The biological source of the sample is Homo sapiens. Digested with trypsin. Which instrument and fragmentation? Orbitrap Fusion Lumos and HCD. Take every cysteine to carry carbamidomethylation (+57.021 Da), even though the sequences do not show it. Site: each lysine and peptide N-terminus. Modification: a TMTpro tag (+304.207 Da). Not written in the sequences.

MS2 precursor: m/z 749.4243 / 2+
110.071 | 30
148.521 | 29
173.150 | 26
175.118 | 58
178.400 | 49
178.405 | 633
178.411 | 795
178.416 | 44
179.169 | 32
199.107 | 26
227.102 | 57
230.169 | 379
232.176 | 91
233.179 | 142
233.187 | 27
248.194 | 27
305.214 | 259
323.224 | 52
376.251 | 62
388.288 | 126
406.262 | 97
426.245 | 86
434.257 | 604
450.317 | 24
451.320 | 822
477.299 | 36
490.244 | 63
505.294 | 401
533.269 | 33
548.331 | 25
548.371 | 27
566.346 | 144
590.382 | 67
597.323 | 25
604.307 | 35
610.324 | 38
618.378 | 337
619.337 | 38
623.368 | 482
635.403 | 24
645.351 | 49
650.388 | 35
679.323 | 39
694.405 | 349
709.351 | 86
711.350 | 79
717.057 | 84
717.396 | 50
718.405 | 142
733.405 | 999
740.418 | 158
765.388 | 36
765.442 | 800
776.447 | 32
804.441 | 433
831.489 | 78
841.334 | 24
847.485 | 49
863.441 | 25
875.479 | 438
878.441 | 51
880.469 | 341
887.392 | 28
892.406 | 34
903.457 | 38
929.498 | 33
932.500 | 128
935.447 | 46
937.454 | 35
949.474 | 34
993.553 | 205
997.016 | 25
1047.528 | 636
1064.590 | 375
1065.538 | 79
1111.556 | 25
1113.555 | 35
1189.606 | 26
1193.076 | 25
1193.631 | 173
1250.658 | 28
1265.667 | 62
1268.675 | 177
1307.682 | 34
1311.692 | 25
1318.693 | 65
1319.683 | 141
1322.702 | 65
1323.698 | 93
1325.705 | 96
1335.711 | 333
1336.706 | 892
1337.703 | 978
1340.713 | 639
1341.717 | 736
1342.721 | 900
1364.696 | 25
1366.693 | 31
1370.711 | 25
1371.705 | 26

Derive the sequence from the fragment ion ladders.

Taking the precursor at m/z 749.4243 with its charge of 2+, we get a neutral mass of 1496.834 Da.

Take water plus a proton (19.018) as the start and read the y series from the C-terminus:
y1 451.320: +432.302 = K(+304.21)
y2 566.346: +115.026 = D
y3 623.368: +57.022 = G
y4 694.405: +71.037 = A
y5 765.442: +71.037 = A
y6 880.469: +115.027 = D
y7 993.553: +113.084 = L/I
y8 1064.590: +71.037 = A
The last y ion falls 433.25 short of MH+, which corresponds to E with the terminal +304.21

Beginning at a proton (1.007), read the b ions from the N-terminus:
b1 434.257: +433.250 = E with the terminal +304.21
b2 505.294: +71.037 = A
b3 618.378: +113.084 = L/I
b4 733.405: +115.027 = D
b5 804.441: +71.036 = A
b6 875.479: +71.038 = A
b7 932.500: +57.021 = G
b8 1047.528: +115.028 = D
From the last b ion to the whole peptide (MH+ - H2O): 432.30 = K(+304.21)

Calculated mass 1496.833 Da; matched peptide EALDAAGDK. Note that the steps do not separate L from I.

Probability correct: 0.99
Fragment annotation: {"451.320": "y1", "566.346": "y2", "623.368": "y3", "694.405": "y4", "765.442": "y5", "880.469": "y6", "993.553": "y7", "1064.590": "y8", "434.257": "b1", "505.294": "b2", "618.378": "b3", "733.405": "b4", "804.441": "b5", "875.479": "b6", "932.500": "b7", "1047.528": "b8", "548.331": "y2-H2O", "863.441": "y6-NH3", "406.262": "a1", "477.299": "a2", "590.382": "a3", "776.447": "a5", "847.485": "a6", "740.418": "prec-H2O 2+", "305.214": "intact tag"}